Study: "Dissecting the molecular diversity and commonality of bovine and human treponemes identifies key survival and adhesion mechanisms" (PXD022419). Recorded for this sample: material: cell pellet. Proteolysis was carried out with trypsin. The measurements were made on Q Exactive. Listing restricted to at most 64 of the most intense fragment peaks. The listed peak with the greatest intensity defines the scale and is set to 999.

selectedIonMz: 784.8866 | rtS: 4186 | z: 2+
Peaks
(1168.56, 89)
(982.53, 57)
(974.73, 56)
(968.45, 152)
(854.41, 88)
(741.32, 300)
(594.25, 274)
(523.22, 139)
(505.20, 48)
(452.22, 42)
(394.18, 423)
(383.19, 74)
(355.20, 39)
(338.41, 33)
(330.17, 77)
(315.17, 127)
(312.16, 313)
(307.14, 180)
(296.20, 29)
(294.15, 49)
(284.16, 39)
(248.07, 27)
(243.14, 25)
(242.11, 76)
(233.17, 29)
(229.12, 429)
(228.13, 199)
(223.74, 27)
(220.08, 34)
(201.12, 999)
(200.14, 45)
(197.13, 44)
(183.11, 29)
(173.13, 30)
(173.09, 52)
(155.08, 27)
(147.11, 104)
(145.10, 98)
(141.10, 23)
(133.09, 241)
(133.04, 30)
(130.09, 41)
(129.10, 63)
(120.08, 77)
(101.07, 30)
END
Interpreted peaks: Imm-F at 120.08, y1-H2O at 129.10, y1-NH3 at 130.09, Imm-C(cam) at 133.04, internal-TA-CO at 145.10, y1 at 147.11, internal-TA-H2O at 155.08, internal-TA at 173.09, internal-LN-CO at 200.14, a2 at 201.12, internal-SC(cam)-CO at 220.08, internal-LN at 228.13, b2 at 229.12, internal-SC(cam) at 248.07, y2 at 307.14, b3-H2O at 312.16, internal-SLN at 315.17, b3 at 330.17, b4-H2O at 383.19, y3 at 394.18, y4-H2O at 505.20, y4 at 523.22, y5 at 594.25, y6 at 741.32, y7 at 854.41, y8 at 968.45, y10 at 1168.56
Hits: {"DLTASLNIFAESC(cam)K": 0.99}
Mods: carbamidomethylation on C13 | Molecular formula: C67H109N17O24S | Error: +2.2 ppm | Bond coverage: 11 of 13 | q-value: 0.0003